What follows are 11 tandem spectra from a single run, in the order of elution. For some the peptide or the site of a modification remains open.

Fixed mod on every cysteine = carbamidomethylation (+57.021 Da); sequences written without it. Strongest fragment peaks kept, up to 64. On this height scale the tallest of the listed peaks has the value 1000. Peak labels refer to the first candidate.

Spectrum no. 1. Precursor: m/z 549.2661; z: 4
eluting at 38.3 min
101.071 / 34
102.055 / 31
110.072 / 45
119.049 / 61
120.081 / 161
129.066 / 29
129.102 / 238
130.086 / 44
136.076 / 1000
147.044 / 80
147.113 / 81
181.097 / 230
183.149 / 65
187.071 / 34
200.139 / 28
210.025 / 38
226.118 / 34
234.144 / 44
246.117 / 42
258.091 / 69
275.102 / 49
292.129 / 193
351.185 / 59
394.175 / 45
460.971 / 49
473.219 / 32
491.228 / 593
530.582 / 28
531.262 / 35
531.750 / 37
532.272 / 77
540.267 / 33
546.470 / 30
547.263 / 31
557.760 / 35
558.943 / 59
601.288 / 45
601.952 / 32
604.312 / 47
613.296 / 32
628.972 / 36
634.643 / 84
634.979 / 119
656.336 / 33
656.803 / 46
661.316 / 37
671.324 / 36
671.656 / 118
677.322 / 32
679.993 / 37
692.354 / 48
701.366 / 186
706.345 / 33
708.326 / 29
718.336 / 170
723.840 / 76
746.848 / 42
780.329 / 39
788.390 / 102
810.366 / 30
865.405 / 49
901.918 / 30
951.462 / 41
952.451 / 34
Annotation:
136.076	imm. Y
491.228	y4
129.102	y1-H2O
292.129	b2
701.366	y6
634.979	y16+++ isotope
788.390	y7
634.643	y16+++
147.113	y1
723.840	y12++
258.091	int. PC
351.185	y6++
275.102	b2-NH3
604.312	y5
110.072	imm. H
394.175	y3
234.144	y2
130.086	y1-NH3
246.117	y4++
746.848	b12++
951.462	y8
101.071	imm. Q
473.219	y4-H2O
677.322	y17+++
901.918	y15++
530.582	b13+++
Peptide matches:
* YQVNNKHDDKYSPLPCSK picked at isotope +1, probability 99%
PTMs: only the fixed ones | Source protein: Phospholipase A and acyltransferase 3 (PLAAT3, P53816) | Residues: 74-91

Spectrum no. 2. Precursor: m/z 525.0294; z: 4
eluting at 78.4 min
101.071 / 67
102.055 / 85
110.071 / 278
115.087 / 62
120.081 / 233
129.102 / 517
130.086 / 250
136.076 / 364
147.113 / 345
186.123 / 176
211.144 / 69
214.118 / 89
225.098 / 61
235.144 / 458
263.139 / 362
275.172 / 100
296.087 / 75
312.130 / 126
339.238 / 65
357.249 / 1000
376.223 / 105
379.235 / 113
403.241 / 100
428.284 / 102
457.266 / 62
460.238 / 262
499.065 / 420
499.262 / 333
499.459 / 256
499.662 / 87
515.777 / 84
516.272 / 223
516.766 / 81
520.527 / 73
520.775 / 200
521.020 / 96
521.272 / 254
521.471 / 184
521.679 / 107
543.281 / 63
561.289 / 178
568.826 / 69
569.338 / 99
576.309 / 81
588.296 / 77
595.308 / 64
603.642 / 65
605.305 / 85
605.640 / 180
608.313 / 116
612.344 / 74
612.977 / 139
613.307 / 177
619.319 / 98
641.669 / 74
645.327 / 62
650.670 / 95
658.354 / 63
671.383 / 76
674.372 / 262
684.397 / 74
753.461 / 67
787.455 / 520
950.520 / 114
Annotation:
129.102	y1-H2O
147.113	y1
499.262	int. VRDQ
110.071	imm. H
130.086	y1-NH3
120.081	imm. F
520.775	precursor-NH3++++
613.307	b5
186.123	a2
608.313	b15+++
275.172	y3
214.118	b2
612.344	y11++
520.527	precursor-H2O++++
568.826	y10++
101.071	imm. Q
Peptide matches:
* NVRDQFNSHIQLVRN[Deamidated]GAK, probability 65%
* NVRDQFNSHIQ[Deamidated]LVRNGAK, probability 10%

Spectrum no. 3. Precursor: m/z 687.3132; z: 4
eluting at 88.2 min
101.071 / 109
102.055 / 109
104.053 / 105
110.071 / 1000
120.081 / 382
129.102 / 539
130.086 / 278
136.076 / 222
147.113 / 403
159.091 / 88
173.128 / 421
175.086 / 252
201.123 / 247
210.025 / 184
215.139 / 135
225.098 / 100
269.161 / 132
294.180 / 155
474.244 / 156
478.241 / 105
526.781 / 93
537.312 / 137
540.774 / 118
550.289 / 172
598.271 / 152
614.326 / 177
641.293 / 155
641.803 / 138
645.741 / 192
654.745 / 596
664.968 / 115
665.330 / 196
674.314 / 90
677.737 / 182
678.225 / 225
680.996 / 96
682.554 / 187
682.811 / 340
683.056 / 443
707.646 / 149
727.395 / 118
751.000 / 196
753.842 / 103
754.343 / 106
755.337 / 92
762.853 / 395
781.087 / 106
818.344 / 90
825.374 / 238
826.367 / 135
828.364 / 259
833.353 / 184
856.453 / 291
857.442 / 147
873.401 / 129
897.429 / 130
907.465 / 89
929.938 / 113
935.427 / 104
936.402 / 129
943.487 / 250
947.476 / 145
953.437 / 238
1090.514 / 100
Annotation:
110.071	imm. H
129.102	y1-H2O
683.056	precursor-NH3++++ isotope
147.113	y1
762.853	b13++
120.081	imm. F
682.811	precursor-NH3++++
856.453	b7
130.086	y1-NH3
828.364	b14++
943.487	b8
825.374	y6
953.437	y7
682.554	precursor-H2O++++
833.353	y13++
614.326	b5
294.180	y2
598.271	b15+++
707.646	b18+++
641.803	b11++
215.139	a2
936.402	y7-NH3
540.774	b9++
101.071	imm. Q
102.055	a1
754.343	y5
104.053	imm. M
478.241	y3-H2O
935.427	y7-H2O
753.842	b13-H2O++
225.098	int. SH
159.091	imm. W
Peptide matches:
* EIRSQLESHSDQNMHQAEEW[Oxidation]FK picked at isotope +1, probability 95%
PTMs: oxidation on W20 | Source protein: Neurofilament medium polypeptide (NEFM, P07197) | Residues: 272-293

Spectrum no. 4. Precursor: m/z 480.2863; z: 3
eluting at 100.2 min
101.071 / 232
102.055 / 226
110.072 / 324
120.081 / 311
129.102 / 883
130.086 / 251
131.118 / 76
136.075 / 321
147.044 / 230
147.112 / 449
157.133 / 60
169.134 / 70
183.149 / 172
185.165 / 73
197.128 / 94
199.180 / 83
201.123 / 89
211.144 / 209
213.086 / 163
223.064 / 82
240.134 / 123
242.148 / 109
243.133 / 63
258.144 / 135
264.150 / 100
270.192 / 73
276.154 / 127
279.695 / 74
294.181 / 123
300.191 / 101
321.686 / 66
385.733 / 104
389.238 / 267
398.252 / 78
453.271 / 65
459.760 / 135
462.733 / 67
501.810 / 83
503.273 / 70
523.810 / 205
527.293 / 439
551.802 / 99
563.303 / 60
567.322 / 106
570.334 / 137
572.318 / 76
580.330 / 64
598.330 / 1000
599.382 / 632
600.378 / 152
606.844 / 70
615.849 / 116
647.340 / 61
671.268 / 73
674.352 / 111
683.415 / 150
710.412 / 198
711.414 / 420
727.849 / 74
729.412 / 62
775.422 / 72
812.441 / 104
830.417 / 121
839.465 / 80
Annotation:
598.330	b5
129.102	y1-H2O
147.112	y1
527.293	b4
711.414	b6
389.238	y3
130.086	y1-NH3
101.071	imm. Q
102.055	imm. E
211.144	int. PI
710.412	y6-NH3
183.149	int. PI-CO
683.415	a6
570.334	a5
459.760	b8-H2O++
258.144	y2-H2O
276.154	y2
242.148	int. LQ
300.191	y5++
264.150	b4++
839.465	b7
398.252	b3
270.192	b2
453.271	int. PILE
243.133	int. LE
Peptide matches:
* RLQEALQPILEK picked at isotope +1, probability 99%
PTMs: none | Source protein: Regulator of G-protein signaling 14 (RGS14, O43566) | Residues: 395-406

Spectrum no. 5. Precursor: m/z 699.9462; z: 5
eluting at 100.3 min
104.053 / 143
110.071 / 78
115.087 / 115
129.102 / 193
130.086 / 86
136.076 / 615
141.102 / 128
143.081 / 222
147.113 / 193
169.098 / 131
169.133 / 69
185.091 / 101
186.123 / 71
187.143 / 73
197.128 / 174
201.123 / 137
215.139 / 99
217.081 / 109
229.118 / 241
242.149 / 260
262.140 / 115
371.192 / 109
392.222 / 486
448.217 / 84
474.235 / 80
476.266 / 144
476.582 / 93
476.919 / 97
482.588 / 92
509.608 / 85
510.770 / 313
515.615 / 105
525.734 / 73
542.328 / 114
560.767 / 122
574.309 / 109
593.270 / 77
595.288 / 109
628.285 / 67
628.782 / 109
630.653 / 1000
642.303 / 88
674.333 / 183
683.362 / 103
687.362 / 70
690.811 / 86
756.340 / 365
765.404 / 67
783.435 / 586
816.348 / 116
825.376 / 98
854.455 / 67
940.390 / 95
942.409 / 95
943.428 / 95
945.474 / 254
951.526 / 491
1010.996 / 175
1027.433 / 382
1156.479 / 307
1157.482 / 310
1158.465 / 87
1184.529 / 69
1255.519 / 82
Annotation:
630.653	b17+++
136.076	imm. Y
783.435	y8
951.526	y10
392.222	y8++
510.770	b9++
945.474	b17++
129.102	y1-H2O
147.113	y1
674.333	b18+++
1010.996	b18++
476.266	y10++
104.053	imm. M
201.123	int. TV
169.098	int. PA
141.102	int. PA-CO
542.328	y5
217.081	int. TN[Deamidated]
515.615	b14+++
185.091	int. SP
482.588	b13+++
130.086	y1-NH3
110.071	imm. H
Peptide matches:
* RSRPEAVSHPLNTVTEDMYTN[Deamidated]GSPAPGSPAQVK picked at isotope +1, probability 85%
* RSRPEAVSHPLNTVTEDMYTNGSPAPGSPAQVK picked at isotope +2, probability 5%
PTMs: deamidation on N21 | Source protein: 55 kDa erythrocyte membrane protein (MPP1, Q00013) | Residues: 30-62

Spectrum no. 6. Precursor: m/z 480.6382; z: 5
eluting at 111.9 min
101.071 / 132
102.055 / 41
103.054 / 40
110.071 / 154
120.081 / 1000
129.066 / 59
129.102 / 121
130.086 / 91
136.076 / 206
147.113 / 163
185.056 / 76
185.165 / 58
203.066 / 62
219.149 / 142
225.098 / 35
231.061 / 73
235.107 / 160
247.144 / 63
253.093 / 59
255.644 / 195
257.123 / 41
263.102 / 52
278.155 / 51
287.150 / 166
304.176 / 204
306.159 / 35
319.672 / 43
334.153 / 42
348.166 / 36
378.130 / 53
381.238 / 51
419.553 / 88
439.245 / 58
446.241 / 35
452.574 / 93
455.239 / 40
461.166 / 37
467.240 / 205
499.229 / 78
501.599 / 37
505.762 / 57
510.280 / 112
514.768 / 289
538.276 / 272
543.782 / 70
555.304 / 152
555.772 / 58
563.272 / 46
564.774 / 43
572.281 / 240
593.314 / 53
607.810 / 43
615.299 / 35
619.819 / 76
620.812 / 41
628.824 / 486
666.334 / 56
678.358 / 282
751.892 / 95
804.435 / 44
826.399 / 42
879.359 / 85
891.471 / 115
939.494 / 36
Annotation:
120.081	imm. F
628.824	y10++
514.768	y8++
678.358	y11++
538.276	b4
572.281	y9++
136.076	imm. Y
467.240	b3
304.176	b2
287.150	b2-NH3
147.113	y1
235.107	int. YA
110.071	imm. H
219.149	int. FV-CO
101.071	imm. Q
129.102	y1-H2O
891.471	y7
510.280	a4
751.892	y12++
452.574	y11+++
130.086	y1-NH3
419.553	y10+++
879.359	b7-NH3
619.819	y10-H2O++
231.061	int. DD
247.144	int. FV
203.066	int. DD-CO
253.093	int. DH
439.245	a3
505.762	y8-H2O++
666.334	b5
378.130	int. DDF
263.102	int. DF
563.272	y9-H2O++
804.435	y6
102.055	imm. E
501.599	y12+++
446.241	y7++
225.098	int. HS
Peptide matches:
* FRYAQDDFVLDHSECRVLK picked at isotope +1, probability 99%
PTMs: only the fixed ones | Source protein: Serine/threonine-protein kinase DCLK2 (DCLK2, Q8N568) | Residues: 274-292

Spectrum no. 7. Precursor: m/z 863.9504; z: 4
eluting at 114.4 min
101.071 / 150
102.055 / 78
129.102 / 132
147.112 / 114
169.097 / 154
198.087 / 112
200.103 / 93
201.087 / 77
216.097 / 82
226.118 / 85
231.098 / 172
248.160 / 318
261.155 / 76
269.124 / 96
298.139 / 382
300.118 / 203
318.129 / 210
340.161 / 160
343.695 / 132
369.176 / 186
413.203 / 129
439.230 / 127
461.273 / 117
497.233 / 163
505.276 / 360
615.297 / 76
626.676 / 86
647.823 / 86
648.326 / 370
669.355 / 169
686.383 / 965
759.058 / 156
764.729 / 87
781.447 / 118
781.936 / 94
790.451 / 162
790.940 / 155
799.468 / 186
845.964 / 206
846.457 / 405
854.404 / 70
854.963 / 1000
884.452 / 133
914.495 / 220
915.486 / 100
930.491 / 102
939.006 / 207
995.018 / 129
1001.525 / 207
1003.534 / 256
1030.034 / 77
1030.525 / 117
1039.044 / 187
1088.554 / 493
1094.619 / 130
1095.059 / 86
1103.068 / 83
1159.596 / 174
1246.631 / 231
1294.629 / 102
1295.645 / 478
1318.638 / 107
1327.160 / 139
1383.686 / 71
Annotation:
854.963	b16++
686.383	y6
1088.554	y10
846.457	b16-NH3++
298.139	b3-NH3
248.160	y2
1003.534	b19++
1246.631	y12
914.495	y8
939.006	b18++
1001.525	y9
845.964	b16-H2O++
1039.044	b20++
369.176	int. PAEA
799.468	y7
1159.596	y11
669.355	b19+++
497.233	int. PAEAQ
790.451	b15++
340.161	int. PQN
169.097	int. PA
101.071	a1
129.102	y1-H2O
343.695	y6++
1094.619	b10
413.203	int. SDLP
995.018	b19-NH3++
439.230	int. PQNV
781.447	y7-H2O
1030.525	b20-NH3++
461.273	y4
147.112	y1
198.087	b2-H2O
930.491	b18-NH3++
781.936	b15-NH3++
200.103	int. AQ
764.729	b22+++
226.118	int. PQ
1103.068	b21++
216.097	b2
102.055	imm. E
1030.034	b20-H2O++
201.087	int. AE
615.297	y12-NH3++
Peptide matches:
* QSVKERLGPVPSSTIEPAEAQSASSDLPQNVTK picked at isotope +2, probability 99%
PTMs: none | Source protein: RNA-binding protein 26 (RBM26, Q5T8P6) | Residues: 634-666

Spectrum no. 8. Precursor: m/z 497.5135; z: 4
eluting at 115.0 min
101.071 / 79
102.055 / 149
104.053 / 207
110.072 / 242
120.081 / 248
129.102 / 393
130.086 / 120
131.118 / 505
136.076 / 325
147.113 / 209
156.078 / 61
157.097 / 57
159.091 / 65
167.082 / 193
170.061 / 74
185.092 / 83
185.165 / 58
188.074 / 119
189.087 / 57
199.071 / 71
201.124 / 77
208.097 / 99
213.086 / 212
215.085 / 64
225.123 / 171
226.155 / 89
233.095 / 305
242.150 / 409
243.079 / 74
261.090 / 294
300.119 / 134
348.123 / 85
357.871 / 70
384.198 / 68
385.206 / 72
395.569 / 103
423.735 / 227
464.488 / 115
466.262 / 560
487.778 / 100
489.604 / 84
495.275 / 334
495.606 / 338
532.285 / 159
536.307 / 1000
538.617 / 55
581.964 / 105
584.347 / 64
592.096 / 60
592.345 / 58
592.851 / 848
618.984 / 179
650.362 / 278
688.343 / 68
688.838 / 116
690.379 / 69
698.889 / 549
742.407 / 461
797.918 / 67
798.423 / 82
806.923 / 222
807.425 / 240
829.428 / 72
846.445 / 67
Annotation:
536.307	y9++
592.851	y10++
466.262	y12+++
698.889	y12++
742.407	y13++
242.150	b2
495.606	y13+++ isotope
495.275	y13+++
233.095	int. ME-CO
261.090	int. ME
650.362	y11++
807.425	y14++ isotope
423.735	y7++
806.923	y14++
213.086	int. PD
104.053	imm. M
167.082	int. SP-H2O
225.123	b2-NH3
102.055	imm. E
300.119	int. SPD
581.964	y15+++
395.569	y10+++
487.778	y8++
226.155	int. PK
348.123	int. MES
185.092	int. SP
798.423	y14-NH3++
101.071	imm. Q
201.124	int. LS
243.079	int. ME-H2O
829.428	y7-NH3
357.871	y9+++
690.379	y12-NH3++
797.918	y14-H2O++
157.097	int. SP-CO
Peptide matches:
* LQMESPDLPKPLSRMSR picked at isotope +2, probability 99%
PTMs: none | Source protein: Cyclin-dependent kinase 18 (CDK18, Q07002) | Residues: 113-129

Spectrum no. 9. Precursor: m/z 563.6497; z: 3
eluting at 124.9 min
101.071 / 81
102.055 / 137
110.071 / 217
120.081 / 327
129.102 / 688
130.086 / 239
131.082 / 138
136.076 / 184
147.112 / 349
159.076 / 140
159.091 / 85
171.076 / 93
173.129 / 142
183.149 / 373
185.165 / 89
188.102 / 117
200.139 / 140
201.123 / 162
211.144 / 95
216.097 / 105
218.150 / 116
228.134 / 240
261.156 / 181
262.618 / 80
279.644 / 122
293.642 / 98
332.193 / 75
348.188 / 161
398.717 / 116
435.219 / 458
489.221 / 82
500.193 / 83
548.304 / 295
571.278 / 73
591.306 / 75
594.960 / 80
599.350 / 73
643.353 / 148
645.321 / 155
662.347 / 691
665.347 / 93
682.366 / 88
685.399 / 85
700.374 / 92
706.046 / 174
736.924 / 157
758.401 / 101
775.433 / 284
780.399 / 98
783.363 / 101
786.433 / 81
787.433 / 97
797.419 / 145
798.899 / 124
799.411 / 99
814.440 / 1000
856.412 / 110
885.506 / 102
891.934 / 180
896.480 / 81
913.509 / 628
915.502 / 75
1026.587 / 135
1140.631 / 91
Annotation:
814.440	b7
662.347	y6
129.102	y1-H2O
913.509	b8
435.219	y4
147.112	y1
548.304	y5
775.433	y7
228.134	int. LN
130.086	y1-NH3
261.156	y2
201.123	int. SL
348.188	y3
736.924	y13++
645.321	y6-NH3
797.419	b7-NH3
173.129	int. SL-CO
200.139	int. LN-CO
131.082	y2++
102.055	imm. E
1026.587	b9
188.102	a2
398.717	b7-H2O++
216.097	b2
758.401	y7-NH3
1140.631	b10
685.399	b6
896.480	b8-NH3
Peptide matches:
* NTLRSLEVLNLSSNK picked at isotope +1, probability 99%
PTMs: none | Source protein: Oligodendrocyte-myelin glycoprotein (OMG, P23515) | Residues: 143-157

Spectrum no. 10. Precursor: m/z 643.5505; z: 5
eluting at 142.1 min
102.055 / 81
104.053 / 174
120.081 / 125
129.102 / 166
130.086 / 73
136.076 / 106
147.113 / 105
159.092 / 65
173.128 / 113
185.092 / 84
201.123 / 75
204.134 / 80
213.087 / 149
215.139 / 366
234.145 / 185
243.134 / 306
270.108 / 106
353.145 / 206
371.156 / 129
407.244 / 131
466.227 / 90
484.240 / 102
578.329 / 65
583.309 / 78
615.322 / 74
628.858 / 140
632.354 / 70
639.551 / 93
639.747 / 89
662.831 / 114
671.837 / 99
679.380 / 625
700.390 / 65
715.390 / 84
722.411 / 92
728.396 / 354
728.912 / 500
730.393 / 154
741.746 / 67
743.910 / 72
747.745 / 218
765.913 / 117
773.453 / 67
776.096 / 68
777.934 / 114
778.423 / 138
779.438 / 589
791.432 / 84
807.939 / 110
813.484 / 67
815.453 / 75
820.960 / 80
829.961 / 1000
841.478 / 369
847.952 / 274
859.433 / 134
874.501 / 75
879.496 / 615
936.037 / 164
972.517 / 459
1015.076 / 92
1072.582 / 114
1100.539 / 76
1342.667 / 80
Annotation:
829.961	y15++
679.380	y12++
879.496	y16++
779.438	y14++
728.912	y13++
972.517	b8
841.478	b7
215.139	a2
728.396	b6
243.134	b2
747.745	y21+++
104.053	imm. M
129.102	y1-H2O
936.037	y17++
213.087	int. PD
628.858	y11++
371.156	int. PDGT
662.831	b12-H2O++
1072.582	y20++
173.128	int. VT-CO
270.108	int. PDG
147.113	y1
484.240	int. PDGTI
671.837	b12++
1015.076	y19++
639.747	precursor-H2O^5
185.092	int. PD-CO
791.432	y22+++
715.390	y20+++
102.055	imm. E
1342.667	b12
820.960	y15-H2O++
204.134	y2
583.309	int. PDGTIV
201.123	int. VT
130.086	y1-NH3
813.484	a7
578.329	y10++
Peptide matches:
* IELDRTIMPDGTIVTTVTTVQSRPRIDGK picked at isotope +1, probability 99%
PTMs: none | Source protein: Phospholipid transfer protein C2CD2L (C2CD2L, O14523) | Residues: 433-461

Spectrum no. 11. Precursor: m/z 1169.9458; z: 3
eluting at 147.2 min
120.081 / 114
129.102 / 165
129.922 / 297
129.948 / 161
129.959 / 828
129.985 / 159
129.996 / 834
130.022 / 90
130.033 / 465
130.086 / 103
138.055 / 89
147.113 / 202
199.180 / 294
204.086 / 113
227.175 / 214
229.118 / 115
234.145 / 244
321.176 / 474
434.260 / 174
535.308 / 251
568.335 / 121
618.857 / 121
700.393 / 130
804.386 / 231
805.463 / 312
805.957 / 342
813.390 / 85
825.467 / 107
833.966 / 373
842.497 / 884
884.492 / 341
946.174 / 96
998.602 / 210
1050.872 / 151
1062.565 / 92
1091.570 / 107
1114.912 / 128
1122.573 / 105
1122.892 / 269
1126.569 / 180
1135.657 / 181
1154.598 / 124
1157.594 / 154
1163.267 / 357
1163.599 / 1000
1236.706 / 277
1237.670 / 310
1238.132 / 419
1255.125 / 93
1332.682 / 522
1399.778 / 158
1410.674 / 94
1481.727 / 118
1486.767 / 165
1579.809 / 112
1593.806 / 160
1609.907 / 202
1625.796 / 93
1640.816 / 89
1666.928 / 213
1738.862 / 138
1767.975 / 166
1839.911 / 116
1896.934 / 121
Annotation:
1163.599	precursor-NH3+++
842.497	y8
1332.682	b24++
321.176	y3
833.966	y15++
805.957	y14++ isotope
884.492	y16++
805.463	y14++
199.180	a2
1236.706	y11
535.308	y5
234.145	y2
804.386	b15-H2O++
227.175	b2
1666.928	y15
998.602	y9
1609.907	y14
147.113	y1
1135.657	y10
1126.569	b21-H2O++
434.260	y4
1767.975	y16
129.102	y1-H2O
1399.778	y12
1050.872	y29+++
1738.862	b16
700.393	y12++
568.335	y10++
618.857	y11++
1896.934	b18
1481.727	b13
1839.911	b17
120.081	imm. F
825.467	y8-NH3
130.086	y1-NH3
813.390	b15++
Peptide matches:
* LLEGEETRFSTFAGSITGPLYTHRPPITISSK picked at isotope +2, probability 99%
PTMs: none | Source protein: Neurofilament medium polypeptide (NEFM, P07197) | Residues: 404-435

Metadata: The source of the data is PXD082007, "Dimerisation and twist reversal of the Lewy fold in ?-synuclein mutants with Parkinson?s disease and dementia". Organism(s): Homo sapiens. Sarkosyl-insoluble pellets dissolved in hexafluoroisopropanol, dried, reduced/alkylated in urea, digested with Lys-C then trypsin, desalted on C18/Poros R3 stage tips; label-free LC-MS/MS on Q Exactive Plus Orbitrap. Recorded for this sample: material: brain; extract: sarkosyl-insoluble fraction; clinical group: Parkinson's disease; method: label-free LC-MS/MS, Q Exactive Plus. Digestion: trypsin. The data were collected using HCD fragmentation.